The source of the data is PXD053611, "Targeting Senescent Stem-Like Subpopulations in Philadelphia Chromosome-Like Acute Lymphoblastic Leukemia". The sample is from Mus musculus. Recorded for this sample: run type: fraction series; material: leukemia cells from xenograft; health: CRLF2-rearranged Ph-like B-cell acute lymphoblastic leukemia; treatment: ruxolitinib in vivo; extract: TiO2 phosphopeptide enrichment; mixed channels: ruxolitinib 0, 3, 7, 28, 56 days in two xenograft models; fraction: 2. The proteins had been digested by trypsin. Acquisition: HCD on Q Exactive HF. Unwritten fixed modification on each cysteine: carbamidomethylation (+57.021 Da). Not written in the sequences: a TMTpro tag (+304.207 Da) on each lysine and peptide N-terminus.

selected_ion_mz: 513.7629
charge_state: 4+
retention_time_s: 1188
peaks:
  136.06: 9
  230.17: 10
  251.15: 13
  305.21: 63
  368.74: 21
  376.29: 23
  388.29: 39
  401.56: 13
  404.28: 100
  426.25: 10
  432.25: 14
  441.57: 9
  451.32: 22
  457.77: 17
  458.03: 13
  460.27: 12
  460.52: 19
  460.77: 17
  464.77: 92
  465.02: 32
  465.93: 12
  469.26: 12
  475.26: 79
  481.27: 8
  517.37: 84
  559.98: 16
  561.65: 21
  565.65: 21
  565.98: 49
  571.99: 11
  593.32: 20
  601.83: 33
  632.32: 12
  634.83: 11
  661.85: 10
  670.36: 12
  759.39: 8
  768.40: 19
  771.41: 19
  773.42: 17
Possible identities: {"VLHS[Phospho]GS[Phospho]RDREK": "almost certain"}
Bonds covered: 5 of 10; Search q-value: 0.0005; Organism: Mus musculus; Order taken from the database: H3-R7, R9-E10
Peak labels: y1 451.32, y3 2+ 368.74, y4 2+ 426.25, b1 404.28, b2 517.37, a1 376.29, intact tag 305.21